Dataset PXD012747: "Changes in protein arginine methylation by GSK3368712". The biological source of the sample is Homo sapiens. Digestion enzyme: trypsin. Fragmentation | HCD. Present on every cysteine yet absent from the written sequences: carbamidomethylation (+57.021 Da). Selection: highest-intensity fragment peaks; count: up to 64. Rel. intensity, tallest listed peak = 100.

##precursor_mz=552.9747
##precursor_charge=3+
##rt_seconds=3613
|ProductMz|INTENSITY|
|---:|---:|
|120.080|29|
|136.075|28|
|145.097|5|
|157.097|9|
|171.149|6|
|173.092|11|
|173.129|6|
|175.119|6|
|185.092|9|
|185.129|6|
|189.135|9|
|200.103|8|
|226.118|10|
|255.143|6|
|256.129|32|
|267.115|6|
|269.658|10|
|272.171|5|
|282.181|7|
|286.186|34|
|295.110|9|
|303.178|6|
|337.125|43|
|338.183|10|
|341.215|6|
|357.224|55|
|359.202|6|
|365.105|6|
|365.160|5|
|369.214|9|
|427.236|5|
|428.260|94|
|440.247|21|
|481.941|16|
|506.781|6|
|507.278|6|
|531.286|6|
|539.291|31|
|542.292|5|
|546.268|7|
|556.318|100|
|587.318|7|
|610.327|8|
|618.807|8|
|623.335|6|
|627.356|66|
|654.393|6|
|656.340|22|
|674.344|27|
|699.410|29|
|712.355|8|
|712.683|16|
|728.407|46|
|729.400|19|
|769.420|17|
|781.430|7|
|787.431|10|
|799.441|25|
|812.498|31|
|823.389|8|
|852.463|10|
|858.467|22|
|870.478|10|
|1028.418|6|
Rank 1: SPALAFSLAATAQAAPR(me), probability 0.99
Molecular formula: C74H121N21O22; Monoisotopic mass: 1655.8995 Da; Mass error: +1.7 ppm; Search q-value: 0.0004; From protein: KH domain-containing RNA-binding protein QKI (QKI, Q96PU8); Residues: 211-227; Protein's organism: Homo sapiens; Precursor neutral mass: 1655.902 Da; Stretches of unproven order: S1-P2
Assigned peaks:
- 189.135: y1+
- 286.186: y2+
- 357.224: y3+
- 428.260: y4+
- 556.318: y5+
- 627.356: y6+
- 728.407: y7+
- 799.441: y8+
- 870.478: y9+
- 185.092: b2+
- 256.129: b3+
- 369.214: b4+
- 440.247: b5+
- 587.318: b6+
- 674.344: b7+
- 787.431: b8+
- 858.467: b9+
- 539.291: y5-NH3+
- 610.327: y6-NH3+
- 781.430: y8-H2O+
- 852.463: y9-H2O+
- 656.340: b7-H2O+
- 769.420: b8-H2O+
- 157.097: a2+
- 341.215: a4+
- 145.097: AT-CO internal
- 173.092: AT internal
- 185.129: AL internal
- 200.103: AQ internal
- 282.181: PAL internal
- 120.080: imm F